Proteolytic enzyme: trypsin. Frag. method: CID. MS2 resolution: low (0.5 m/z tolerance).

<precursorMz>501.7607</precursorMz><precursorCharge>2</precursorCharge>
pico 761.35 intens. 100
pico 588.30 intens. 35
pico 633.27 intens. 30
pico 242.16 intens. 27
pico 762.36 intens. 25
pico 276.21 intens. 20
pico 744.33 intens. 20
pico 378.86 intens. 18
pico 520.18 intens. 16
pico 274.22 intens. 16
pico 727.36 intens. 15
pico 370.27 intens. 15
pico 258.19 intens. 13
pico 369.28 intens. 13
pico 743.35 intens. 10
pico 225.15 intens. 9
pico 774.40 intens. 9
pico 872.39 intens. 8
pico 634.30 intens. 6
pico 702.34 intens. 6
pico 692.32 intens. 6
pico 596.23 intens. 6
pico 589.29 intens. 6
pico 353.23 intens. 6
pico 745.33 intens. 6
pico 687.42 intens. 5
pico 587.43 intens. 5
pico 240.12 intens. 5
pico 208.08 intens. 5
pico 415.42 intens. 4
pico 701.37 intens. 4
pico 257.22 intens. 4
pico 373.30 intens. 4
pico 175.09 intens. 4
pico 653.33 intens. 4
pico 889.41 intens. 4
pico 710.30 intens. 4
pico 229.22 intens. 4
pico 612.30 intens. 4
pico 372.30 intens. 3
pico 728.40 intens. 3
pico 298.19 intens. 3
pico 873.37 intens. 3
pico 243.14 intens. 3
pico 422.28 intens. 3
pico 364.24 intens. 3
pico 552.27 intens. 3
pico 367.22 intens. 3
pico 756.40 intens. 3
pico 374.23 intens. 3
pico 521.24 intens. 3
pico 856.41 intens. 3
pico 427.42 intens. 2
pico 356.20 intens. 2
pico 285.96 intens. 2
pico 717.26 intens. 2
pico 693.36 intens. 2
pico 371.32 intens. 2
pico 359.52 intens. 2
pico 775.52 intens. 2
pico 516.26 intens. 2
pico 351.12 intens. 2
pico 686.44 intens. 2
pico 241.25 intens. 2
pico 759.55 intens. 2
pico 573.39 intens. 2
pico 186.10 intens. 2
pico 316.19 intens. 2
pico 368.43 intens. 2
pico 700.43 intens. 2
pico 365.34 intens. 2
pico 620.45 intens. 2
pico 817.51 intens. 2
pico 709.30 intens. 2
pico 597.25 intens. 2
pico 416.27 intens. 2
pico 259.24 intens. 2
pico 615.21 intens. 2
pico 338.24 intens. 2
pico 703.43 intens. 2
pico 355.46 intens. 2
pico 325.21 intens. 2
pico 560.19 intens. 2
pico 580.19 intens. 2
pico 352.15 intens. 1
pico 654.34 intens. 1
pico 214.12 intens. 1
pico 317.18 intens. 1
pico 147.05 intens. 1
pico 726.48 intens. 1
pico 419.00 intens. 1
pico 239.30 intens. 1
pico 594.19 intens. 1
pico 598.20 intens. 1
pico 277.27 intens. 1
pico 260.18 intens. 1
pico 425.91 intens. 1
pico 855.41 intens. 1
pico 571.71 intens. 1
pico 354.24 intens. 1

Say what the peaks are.
276.21 y2, 520.18 y4, 633.27 y5, 761.35 y6, 889.41 y7, 242.16 b2, 370.27 b3, 612.30 b5, 727.36 b6, 856.41 b7, 258.19 y2-H2O, 743.35 y6-H2O, 744.33 y6-NH3, 872.39 y7-NH3, 225.15 b2-NH3, 353.23 b3-NH3, 710.30 b6-NH3, 354.24 b3-NH3 iso1, 371.32 b3 iso1, 521.24 y4 iso1, 634.30 y5 iso1, 728.40 b6 iso1, 745.33 y6-NH3 iso1, 762.36 y6 iso1, 873.37 y7-NH3 iso1

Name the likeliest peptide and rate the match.
LQQIEDEK
Certainty: near certain

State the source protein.
Peptide chain release factor 1 (prfA, Q6MRK9, Bdellovibrio bacteriovorus), residues 276 to 283.

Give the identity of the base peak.
m/z 761.35 corresponds to y6, i.e. the last 6 residues (QIEDEK), charge 1+.